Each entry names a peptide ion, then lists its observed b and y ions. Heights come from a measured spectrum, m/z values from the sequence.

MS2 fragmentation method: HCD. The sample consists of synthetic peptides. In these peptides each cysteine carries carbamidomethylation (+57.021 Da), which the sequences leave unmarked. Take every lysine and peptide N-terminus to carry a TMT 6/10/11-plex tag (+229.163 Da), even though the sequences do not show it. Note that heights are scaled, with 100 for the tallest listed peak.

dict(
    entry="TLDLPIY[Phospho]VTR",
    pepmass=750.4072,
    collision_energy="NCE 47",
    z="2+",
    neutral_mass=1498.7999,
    m_z=[175.119, 276.167, 331.218, 375.235, 444.302, 559.329, 618.265, 672.413, 769.466, 828.402, 882.550, 941.486, 1056.513, 1169.597],
    rel=[45, 15, 26, 6, 12, 100, 4, 45, 7, 14, 5, 14, 1, 1],
    annotation=["y1", "y2", "b1", "y3", "b2", "b3", "y4", "b4", "b5", "y6", "b6", "y7", "y8", "y9"]
)

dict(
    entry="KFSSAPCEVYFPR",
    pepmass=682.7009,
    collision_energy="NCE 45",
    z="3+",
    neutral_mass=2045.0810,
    m_z=[175.119, 210.124, 272.172, 294.218, 367.752, 411.268, 419.240, 454.784, 490.302, 538.829, 582.303, 587.428, 618.844, 681.372, 683.365, 732.900, 734.497, 810.414, 821.529, 908.561, 970.445, 979.598, 1067.498, 1138.535, 1225.567, 1312.599, 1365.724, 1459.667],
    rel=[86, 4, 68, 27, 23, 68, 23, 76, 100, 10, 36, 31, 61, 50, 63, 8, 12, 31, 13, 25, 42, 36, 44, 11, 12, 13, 7, 14],
    annotation=["y1", "y3++", "y2", "b1++", "b2++", "b3++", "y3", "b4++", "b5++", "b6++", "y4", "b1", "b7++", "y5", "b8++", "b9++", "b2", "y6", "b3", "b4", "y7", "b5", "y8", "y9", "y10", "y11", "b8", "y12"]
)

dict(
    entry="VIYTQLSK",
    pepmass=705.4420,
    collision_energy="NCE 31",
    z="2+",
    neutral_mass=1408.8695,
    m_z=[329.239, 376.276, 403.253, 442.323, 463.308, 576.392, 605.386, 704.450, 706.434, 805.498, 834.492, 947.576, 968.561, 1034.608, 1081.646],
    rel=[100, 27, 2, 76, 46, 34, 42, 32, 26, 53, 26, 28, 80, 14, 94],
    annotation=["b1", "y1", "y5++", "b2", "y2", "y3", "b3", "y4", "b4", "y5", "b5", "b6", "y6", "b7", "y7"]
)

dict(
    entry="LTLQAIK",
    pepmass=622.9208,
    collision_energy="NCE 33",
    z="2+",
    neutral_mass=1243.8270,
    m_z=[343.254, 376.276, 444.302, 489.360, 557.386, 560.397, 685.445, 688.456, 756.482, 801.540, 869.566, 902.587],
    rel=[100, 100, 55, 45, 39, 59, 41, 43, 35, 24, 24, 49],
    annotation=["b1", "y1", "b2", "y2", "b3", "y3", "b4", "y4", "b5", "y5", "b6", "y6"]
)